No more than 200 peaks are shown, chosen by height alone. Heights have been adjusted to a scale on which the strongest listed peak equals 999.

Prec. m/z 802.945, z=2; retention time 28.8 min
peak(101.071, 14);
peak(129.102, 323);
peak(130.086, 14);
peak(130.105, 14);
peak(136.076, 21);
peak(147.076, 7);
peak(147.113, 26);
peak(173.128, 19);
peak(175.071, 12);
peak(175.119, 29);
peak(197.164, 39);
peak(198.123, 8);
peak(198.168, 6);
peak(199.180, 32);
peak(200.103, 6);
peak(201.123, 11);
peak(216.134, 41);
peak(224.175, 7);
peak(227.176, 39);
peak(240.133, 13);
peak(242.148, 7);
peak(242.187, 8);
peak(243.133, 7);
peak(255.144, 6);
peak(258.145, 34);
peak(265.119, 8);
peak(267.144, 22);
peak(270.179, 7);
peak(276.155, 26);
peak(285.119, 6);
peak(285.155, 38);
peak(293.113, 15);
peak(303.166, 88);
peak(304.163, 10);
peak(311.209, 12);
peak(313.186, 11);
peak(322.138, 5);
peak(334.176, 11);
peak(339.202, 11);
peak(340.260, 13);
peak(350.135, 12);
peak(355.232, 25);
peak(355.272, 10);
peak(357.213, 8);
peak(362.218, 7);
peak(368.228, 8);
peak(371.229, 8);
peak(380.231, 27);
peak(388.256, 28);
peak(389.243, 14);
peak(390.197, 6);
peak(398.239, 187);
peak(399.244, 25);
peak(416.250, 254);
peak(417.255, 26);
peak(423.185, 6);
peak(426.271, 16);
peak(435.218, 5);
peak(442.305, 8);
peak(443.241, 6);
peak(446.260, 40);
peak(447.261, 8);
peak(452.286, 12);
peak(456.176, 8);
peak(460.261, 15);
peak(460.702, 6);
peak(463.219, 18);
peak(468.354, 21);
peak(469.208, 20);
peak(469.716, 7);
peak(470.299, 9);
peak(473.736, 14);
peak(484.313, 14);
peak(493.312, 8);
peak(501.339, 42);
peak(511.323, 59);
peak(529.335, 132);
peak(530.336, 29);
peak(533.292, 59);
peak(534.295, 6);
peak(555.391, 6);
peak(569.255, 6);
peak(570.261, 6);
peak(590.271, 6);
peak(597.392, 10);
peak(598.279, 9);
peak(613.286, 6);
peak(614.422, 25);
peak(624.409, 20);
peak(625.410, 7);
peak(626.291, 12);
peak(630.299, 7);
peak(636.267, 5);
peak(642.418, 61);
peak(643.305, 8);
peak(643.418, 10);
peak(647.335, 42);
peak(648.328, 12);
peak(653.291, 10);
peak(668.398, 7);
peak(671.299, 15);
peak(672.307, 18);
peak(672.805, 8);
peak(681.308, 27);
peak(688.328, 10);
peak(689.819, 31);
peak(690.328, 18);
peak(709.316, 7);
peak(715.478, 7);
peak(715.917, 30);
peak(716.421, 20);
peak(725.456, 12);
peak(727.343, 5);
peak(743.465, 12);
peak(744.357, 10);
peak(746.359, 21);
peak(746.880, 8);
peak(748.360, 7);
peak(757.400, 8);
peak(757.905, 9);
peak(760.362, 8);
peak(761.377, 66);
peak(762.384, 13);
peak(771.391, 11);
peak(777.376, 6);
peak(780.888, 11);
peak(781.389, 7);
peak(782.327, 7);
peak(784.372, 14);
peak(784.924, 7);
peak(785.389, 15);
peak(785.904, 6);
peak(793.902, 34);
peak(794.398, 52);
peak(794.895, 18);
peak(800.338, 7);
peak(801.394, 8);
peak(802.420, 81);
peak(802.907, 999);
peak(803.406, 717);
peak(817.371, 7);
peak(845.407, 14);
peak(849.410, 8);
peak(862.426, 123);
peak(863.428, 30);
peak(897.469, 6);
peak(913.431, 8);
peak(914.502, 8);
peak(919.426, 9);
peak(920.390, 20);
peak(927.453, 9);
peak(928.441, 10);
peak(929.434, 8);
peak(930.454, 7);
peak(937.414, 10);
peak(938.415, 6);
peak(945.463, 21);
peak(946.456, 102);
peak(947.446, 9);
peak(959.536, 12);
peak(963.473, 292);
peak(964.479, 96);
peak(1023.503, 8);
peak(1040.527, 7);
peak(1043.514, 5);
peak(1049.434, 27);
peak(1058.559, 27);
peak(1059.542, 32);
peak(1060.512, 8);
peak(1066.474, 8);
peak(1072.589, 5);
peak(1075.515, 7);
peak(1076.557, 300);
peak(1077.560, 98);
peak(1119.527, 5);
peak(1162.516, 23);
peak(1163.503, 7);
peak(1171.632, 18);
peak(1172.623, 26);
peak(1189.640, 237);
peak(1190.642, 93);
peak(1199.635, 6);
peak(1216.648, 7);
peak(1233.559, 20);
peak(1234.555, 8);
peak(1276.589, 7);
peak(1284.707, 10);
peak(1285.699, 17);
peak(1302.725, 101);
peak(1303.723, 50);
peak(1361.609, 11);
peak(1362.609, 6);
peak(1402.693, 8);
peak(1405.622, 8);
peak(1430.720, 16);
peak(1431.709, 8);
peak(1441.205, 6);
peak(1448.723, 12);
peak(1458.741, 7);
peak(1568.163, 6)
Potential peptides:
  SSKLLLTTNNSGLEK (0.99)
Intensity explained: 51%
Backbone bonds with an ion: 13 of 14
Neutral mass: 1603.875 Da
Order not shown by the fragments: none
Assigned peaks:
y1-H2O: 129.102
y10: 1076.557
y9: 963.473
b4: 416.250
y11: 1189.640
b4-H2O: 398.239
b5: 529.335
y8: 862.426
y12: 1302.725
y10 13C: 1077.560
y9 13C: 964.479
y11 13C: 1190.642
b3: 303.166
y7: 761.377
b6: 642.418
b5-H2O: 511.323
y5: 533.292
y12 13C: 1303.723
a5: 501.339
y6: 647.335
int SK: 216.134
y4: 446.260
int LL: 227.176
b3-H2O: 285.155
y2-H2O: 258.145
int LL-CO: 199.180
y8 13C: 863.428
y13(2+): 715.917
b5 13C: 530.336
a4: 388.256
y11-NH3: 1172.623
y2: 276.155
y1: 147.113
b4 13C: 417.255
b4-H2O 13C: 399.244
a6: 614.422
int KLLL: 468.354
y9-H2O: 945.463
b6-H2O: 624.409
y13(2+) 13C: 716.421
y11-H2O: 1171.632
y12-NH3: 1285.699
y1-H2O 13C: 130.105
y3: 389.243
y1-NH3: 130.086
y8-NH3: 845.407
int LLL: 340.260
y7 13C: 762.384
b7-H2O: 725.456
b7: 743.465
b2: 175.071
int KLL: 355.272
y12-H2O: 1284.707
y7-NH3: 744.357
b6 13C: 643.418
int KL: 242.187
y3-H2O: 371.229
int SK-H2O: 198.123
y4 13C: 447.261
int SKLL: 442.305
a2: 147.076
b12: 1216.648
b6-H2O 13C: 625.410
int LE: 243.133
b12-NH3: 1199.635
y5 13C: 534.295
b10: 1072.589

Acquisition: The technique used to fragment the peptides was HCD. No biological sample was used; the peptides were synthesised.